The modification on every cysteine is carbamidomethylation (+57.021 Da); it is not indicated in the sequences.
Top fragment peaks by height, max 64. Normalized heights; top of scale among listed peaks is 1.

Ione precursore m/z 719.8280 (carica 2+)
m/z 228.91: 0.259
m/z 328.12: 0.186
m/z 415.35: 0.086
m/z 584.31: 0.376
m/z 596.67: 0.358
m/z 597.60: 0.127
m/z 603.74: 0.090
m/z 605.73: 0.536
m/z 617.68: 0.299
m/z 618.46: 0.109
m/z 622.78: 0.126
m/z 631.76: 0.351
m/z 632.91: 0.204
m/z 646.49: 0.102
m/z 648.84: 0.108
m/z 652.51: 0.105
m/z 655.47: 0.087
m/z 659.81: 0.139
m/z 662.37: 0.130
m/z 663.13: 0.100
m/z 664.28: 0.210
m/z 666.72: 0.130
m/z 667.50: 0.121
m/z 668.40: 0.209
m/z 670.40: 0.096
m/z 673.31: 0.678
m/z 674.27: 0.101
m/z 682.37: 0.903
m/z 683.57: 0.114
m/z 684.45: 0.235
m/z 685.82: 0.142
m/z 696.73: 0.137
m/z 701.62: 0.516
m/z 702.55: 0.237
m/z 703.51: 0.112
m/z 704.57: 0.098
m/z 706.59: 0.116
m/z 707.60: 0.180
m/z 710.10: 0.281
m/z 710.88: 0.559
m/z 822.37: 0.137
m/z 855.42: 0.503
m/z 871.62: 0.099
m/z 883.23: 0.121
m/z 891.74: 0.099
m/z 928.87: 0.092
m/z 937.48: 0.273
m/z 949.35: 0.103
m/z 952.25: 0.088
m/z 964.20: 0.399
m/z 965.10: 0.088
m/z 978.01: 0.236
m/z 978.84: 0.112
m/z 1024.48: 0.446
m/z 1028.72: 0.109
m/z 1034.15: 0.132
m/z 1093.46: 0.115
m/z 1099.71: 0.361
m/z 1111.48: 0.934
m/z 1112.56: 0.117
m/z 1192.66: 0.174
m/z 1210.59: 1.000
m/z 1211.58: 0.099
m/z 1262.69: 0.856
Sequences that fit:
  VEVSSDTHPFYTG	0.99
Mods: none
Mass error: +0.2 ppm
Explained intensity: 48%
Source protein: Large ribosomal subunit protein bL31B (rpmE2, O34967)
Location: 48-60
Measured neutral mass: 1437.641 Da
Cleavage: one end was not made by the enzyme
Fragment assignments: 1210.59: y11, 1111.48: y10, 682.37: b12^2+, 1262.69: b11, 710.88: prec-H2O^2+, 605.73: y11^2+, 855.42: b8, 1024.48: y9, 584.31: y5, 631.76: b11^2+, 937.48: y8, 328.12: b3, 822.37: y7, 1112.56: y10 isotope, 1093.46: y10-H2O, 1211.58: y11 isotope, 670.40: y12^2+, 415.35: b4

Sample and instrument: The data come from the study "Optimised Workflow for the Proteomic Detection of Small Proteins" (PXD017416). The material is from Bacillus subtilis subsp. subtilis str. 168. Sample conditions: strain: 168 trp+; material: cells (intracellular proteins); extract: Lys-C digest; method: LTQ Orbitrap Elite, CID. Fragmentation mode: CID. Fragments were measured at unit resolution, so match them within 0.5 m/z.